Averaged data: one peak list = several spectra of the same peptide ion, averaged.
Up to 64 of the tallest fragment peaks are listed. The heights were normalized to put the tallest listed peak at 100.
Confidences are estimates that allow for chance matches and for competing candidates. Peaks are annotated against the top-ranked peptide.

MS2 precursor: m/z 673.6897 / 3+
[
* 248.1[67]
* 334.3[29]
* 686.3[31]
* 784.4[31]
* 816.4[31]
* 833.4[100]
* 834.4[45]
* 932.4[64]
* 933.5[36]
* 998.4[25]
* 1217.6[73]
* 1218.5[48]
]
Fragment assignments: 833.4 (y7), 1217.6 (y11), 248.1 (a2), 932.4 (y8), 1218.5 (y11 iso1), 834.4 (y7 iso1), 933.5 (y8 iso1), 784.4 (b8-H2O), 686.3 (b7-NH3 or y6-H2O), 998.4 (b10-H2O)
Proposed peptide: QFLGVASVVDAVEYLHSGK, probability 0.60

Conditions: Derived from Zea mays. Ion dissociation was performed by HCD. Low-resolution MS/MS; allow 0.5 m/z on fragment masses.